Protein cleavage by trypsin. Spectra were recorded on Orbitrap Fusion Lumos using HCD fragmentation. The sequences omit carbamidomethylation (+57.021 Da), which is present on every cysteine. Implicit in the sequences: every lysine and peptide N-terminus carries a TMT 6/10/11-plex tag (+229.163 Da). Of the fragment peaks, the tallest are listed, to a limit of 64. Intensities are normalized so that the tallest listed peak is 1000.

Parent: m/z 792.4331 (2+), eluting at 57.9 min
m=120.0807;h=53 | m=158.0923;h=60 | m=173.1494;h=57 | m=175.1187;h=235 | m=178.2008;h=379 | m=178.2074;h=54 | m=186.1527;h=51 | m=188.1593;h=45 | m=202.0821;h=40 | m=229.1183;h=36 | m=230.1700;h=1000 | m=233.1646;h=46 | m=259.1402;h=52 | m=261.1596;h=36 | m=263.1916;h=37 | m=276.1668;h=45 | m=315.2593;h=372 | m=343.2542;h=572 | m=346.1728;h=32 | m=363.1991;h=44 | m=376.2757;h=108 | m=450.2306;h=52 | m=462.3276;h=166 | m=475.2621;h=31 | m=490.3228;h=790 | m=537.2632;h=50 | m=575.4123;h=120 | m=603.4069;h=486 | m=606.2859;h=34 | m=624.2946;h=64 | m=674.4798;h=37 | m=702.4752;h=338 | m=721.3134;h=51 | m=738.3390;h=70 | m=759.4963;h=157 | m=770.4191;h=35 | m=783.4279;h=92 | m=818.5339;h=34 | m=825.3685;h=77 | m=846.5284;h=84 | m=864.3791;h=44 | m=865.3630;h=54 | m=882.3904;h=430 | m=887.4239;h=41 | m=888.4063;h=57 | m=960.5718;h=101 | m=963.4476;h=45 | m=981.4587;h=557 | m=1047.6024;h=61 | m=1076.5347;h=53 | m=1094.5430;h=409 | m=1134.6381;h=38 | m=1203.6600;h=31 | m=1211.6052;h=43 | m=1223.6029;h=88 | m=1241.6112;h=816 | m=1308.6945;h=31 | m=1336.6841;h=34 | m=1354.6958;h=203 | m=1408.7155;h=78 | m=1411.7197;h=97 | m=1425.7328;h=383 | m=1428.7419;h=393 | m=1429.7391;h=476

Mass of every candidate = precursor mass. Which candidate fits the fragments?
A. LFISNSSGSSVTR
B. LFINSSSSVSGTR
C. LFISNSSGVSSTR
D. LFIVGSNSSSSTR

D

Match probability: 0.99
What each peak is:
imm. F: 120.0807
y1-NH3: 158.0923
y1: 175.1187
internal SN: 202.0821
intact tag: 230.1700
internal FI-CO: 233.1646
y2-NH3: 259.1402
internal FI: 261.1596
y2: 276.1668
a1: 315.2593
b1: 343.2542
y3-NH3: 346.1728
y3: 363.1991
y4: 450.2306
a2: 462.3276
b2: 490.3228
y5: 537.2632
a3: 575.4123
b3: 603.4069
y6-H2O: 606.2859
y6: 624.2946
a4: 674.4798
b4: 702.4752
y7-NH3: 721.3134
y7: 738.3390
b5: 759.4963
prec-H2O²⁺: 783.4279
a6: 818.5339
y8: 825.3685
b6: 846.5284
y9-H2O: 864.3791
y9-NH3: 865.3630
y9: 882.3904
b7: 960.5718
y10-H2O: 963.4476
y10: 981.4587
b8: 1047.6024
y11-H2O: 1076.5347
y11: 1094.5430
b9: 1134.6381
b10-H2O: 1203.6600
y12-H2O: 1223.6029
y12: 1241.6112
b11: 1308.6945